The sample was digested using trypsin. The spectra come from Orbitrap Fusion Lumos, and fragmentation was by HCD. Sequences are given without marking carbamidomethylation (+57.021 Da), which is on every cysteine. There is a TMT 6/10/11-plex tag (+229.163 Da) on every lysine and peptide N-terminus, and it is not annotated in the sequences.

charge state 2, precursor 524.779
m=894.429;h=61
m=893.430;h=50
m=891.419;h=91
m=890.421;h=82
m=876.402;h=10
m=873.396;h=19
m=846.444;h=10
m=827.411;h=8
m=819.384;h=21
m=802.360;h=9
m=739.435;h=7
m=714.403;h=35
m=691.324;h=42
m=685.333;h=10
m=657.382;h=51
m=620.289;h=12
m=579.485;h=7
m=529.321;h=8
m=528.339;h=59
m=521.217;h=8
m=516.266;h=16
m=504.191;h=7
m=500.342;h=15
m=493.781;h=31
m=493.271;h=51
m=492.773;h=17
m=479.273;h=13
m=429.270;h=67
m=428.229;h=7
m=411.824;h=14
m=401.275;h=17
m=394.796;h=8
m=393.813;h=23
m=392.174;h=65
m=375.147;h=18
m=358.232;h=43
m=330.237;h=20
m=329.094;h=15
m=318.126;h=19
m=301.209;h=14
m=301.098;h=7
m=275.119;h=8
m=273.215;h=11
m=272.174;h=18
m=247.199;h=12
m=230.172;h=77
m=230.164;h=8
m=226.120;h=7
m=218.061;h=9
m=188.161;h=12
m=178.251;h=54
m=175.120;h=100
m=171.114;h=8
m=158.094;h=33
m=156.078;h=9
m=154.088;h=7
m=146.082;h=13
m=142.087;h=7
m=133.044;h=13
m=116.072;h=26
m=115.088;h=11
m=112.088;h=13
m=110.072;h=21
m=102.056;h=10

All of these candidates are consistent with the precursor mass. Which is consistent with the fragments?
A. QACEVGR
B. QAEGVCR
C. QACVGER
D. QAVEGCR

D, i.e. QAVEGCR.

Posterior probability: 0.99
Assigned peaks: 175.120 -> y1; 392.174 -> y3; 521.217 -> y4; 620.289 -> y5; 691.324 -> y6; 358.232 -> b1; 429.270 -> b2; 528.339 -> b3; 657.382 -> b4; 714.403 -> b5; 158.094 -> y1-NH3; 318.126 -> y2-NH3; 375.147 -> y3-NH3; 504.191 -> y4-NH3; 330.237 -> a1; 401.275 -> a2; 500.342 -> a3; 516.266 -> precursor-NH3²⁺; 102.056 -> immonium E; 112.088 -> immonium R-NH3; 133.044 -> immonium C(cam); 230.172 -> cleaved tag